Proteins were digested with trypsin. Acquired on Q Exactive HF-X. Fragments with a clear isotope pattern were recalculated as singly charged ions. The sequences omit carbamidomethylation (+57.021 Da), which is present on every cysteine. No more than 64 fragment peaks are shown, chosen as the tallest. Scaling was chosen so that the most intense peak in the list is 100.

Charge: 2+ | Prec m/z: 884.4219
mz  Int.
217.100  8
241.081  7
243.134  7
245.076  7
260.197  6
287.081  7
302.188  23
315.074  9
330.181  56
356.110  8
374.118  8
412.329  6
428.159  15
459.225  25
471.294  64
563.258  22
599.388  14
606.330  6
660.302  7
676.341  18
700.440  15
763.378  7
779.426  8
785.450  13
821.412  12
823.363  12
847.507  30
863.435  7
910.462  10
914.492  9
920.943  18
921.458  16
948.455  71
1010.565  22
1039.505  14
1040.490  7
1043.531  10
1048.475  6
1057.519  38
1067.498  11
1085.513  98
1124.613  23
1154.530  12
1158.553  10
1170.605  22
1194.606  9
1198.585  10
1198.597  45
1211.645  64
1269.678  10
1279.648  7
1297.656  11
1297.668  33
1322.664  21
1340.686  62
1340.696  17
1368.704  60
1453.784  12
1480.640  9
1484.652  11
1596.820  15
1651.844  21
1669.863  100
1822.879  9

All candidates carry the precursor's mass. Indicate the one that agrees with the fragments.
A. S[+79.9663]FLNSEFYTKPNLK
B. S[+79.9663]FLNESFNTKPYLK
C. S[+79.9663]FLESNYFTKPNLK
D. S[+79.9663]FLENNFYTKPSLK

C, peptide S[+79.9663]FLESNYFTKPNLK. Per candidate, the matched b and y ions number 9 for A, 6 for B, 13 for C and 7 for D.

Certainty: 0.99
Annotated peaks:
mz,ion
217.10,b2-H3PO4
260.20,y2
287.08,a2
315.07,b2
330.18,b3-H3PO4
428.16,b3
459.23,b4-H3PO4
471.29,y4
599.39,y5
606.33,y10++
660.30,b6-H3PO4
700.44,y6
823.36,b7-H3PO4
847.51,y7
1010.57,y8
1124.61,y9
1194.61,y10-NH3
1211.65,y10
1322.66,y11-H2O
1340.69,y11
1453.78,y12